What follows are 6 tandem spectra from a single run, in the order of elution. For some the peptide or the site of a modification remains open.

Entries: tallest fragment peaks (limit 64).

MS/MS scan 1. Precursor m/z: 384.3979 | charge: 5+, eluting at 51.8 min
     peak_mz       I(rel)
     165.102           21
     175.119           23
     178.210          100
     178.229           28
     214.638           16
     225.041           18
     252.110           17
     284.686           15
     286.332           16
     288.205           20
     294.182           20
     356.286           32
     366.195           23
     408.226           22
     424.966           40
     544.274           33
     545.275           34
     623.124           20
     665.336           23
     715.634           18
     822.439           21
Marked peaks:
294.182: y2
408.226: y3
544.274: y8 2+
665.336: y10 2+
Interpretation: FQAK[GG]LEHEYIHNFK, 90%
PTMs: a diglycine remnant of ubiquitin on K4
Theoretical neutral mass: 1916.9533 Da
Share of listed intensity explained: 18%
Measured neutral mass: 1916.953 Da

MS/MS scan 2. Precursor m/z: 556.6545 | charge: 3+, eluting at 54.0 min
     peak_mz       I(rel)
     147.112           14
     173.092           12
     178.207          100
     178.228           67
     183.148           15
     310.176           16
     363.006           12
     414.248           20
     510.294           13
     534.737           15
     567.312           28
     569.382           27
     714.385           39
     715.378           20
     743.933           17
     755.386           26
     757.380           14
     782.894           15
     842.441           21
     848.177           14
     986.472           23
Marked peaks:
147.112: y1
310.176: y2
510.294: y4
567.312: y5
714.385: y6
842.441: y8
569.382: b4
Interpretation: KVK[GG]VLGSGAFGTVYK, 55%; alternatively K[GG]VKVLGSGAFGTVYK, 40%
The peaks do not settle the modification site.
Measured neutral mass: 1666.942 Da

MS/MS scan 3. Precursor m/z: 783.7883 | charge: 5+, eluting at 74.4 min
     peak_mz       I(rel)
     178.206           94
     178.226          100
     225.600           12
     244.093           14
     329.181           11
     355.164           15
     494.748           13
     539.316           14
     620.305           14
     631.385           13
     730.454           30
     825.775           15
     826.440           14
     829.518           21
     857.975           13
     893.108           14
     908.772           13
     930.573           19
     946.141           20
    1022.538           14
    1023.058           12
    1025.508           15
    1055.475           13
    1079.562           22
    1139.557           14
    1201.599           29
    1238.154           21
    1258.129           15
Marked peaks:
631.385: y4
730.454: y5
829.518: y6
930.573: y7
857.975: y13 2+
1079.562: y17 2+
1201.599: y19 2+
893.108: y21 3+
Interpretation: VNDNKEPEQIAFQDEDEAQLNKENWTVVK[GG]TLR, 90%
PTMs: a diglycine remnant of ubiquitin on K29
Theoretical neutral mass: 3913.9082 Da
Share of listed intensity explained: 26%
Measured neutral mass: 3913.905 Da

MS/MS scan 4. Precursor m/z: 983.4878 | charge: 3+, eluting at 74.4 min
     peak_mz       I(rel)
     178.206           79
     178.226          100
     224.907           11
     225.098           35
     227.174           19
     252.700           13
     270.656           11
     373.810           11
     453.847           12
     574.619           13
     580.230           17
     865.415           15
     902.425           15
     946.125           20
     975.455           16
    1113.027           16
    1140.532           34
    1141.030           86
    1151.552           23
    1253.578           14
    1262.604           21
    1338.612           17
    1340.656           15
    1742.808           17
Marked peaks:
580.230: y5
1253.578: y12
1140.532: y22 2+
227.174: b2
1141.030: y22 2+ isotope
Interpretation: LLEAK[GG]GPVTDVAYSHDGAFLAVC[Carbamidomethyl]DASK, 60%
Measured neutral mass: 2947.442 Da

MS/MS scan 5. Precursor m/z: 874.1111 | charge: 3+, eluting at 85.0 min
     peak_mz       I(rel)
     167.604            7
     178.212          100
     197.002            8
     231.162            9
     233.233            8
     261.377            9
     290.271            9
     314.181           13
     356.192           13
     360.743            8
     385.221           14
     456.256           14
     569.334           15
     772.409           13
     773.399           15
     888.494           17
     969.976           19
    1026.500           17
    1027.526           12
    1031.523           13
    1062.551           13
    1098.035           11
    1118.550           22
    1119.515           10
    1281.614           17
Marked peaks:
772.409: y7
1031.523: y9
1118.550: y10
1281.614: y11
969.976: y18 2+
1026.500: y19 2+
356.192: b2
385.221: internal K[GG]AA
456.256: internal K[GG]AAA
Interpretation: [Acetyl]-AK[GG]AAAIGIDLGTTYSC[Carbamidomethyl]VGVFQHGK, 90%
PTMs: acetylation on the N-terminus, a diglycine remnant of ubiquitin on K2 and carbamidomethylation on C16
Theoretical neutral mass: 2619.3115 Da
Share of listed intensity explained: 35%
Measured neutral mass: 2619.311 Da

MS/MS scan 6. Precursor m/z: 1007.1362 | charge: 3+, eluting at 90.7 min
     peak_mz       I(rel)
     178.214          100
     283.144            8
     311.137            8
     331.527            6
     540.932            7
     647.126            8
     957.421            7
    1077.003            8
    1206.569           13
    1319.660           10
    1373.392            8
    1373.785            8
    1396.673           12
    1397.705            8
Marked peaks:
1206.569: y9
1319.660: y10
1077.003: y18 2+
311.137: b2
283.144: a2
Interpretation: YFEEGLQDGNDTFALLGK[GG]AQC[Carbamidomethyl]LEMR, 60%
Measured neutral mass: 3018.387 Da

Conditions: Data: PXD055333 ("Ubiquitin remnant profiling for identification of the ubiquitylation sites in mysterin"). Material from Homo sapiens was analysed. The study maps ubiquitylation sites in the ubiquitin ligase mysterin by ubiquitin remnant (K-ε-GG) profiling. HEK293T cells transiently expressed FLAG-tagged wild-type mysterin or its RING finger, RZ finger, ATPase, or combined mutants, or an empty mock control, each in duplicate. Recorded for this sample: strain: HEK293T; material: cells; genotype: mysterin RING finger mutant (H4014N) overexpression; extract: K-ε-GG ubiquitin remnant peptide enrichment. Digestion of the proteins employed trypsin. Fragmentation was carried out by HCD, with Orbitrap Fusion Lumos as the instrument.